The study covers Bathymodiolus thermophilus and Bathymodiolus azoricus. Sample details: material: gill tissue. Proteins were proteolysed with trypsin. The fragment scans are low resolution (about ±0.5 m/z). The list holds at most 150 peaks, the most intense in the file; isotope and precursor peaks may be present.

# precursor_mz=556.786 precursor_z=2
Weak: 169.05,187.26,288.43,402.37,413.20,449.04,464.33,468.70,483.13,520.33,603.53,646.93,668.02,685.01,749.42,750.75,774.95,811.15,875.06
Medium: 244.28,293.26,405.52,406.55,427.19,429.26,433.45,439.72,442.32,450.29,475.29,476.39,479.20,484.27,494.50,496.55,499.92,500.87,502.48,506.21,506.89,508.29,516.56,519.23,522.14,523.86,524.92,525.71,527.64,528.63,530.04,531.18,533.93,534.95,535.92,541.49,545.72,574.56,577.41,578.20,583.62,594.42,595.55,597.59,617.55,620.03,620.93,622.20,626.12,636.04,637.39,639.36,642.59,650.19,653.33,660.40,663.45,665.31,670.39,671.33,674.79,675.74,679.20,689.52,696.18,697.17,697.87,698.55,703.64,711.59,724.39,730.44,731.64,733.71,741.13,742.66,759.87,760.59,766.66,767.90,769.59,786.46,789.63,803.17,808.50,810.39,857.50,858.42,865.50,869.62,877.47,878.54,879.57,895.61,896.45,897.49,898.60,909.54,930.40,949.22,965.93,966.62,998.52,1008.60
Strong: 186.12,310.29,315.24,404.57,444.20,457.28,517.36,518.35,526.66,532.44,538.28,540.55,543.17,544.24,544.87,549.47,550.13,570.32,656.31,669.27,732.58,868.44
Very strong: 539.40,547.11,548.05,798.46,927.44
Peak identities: {"310.29": "y2", "457.28": "y3", "570.32": "y4", "669.27": "y5", "798.46": "y6", "927.44": "y7", "998.52": "y8", "499.92": "y8^2+", "186.12": "b2", "315.24": "b3", "444.20": "b4", "543.17": "b5", "656.31": "b6", "966.62": "b8", "909.54": "y7-H2O", "169.05": "b2-NH3", "427.19": "b4-NH3", "639.36": "b6-NH3", "786.46": "b7-NH3", "548.05": "parent-H2O^2+", "670.39": "y5 13C"}
First choice: NAEEVLFYK
Confidence: 99%
Mods: none | Monoisotopic mass: 1111.5550 Da | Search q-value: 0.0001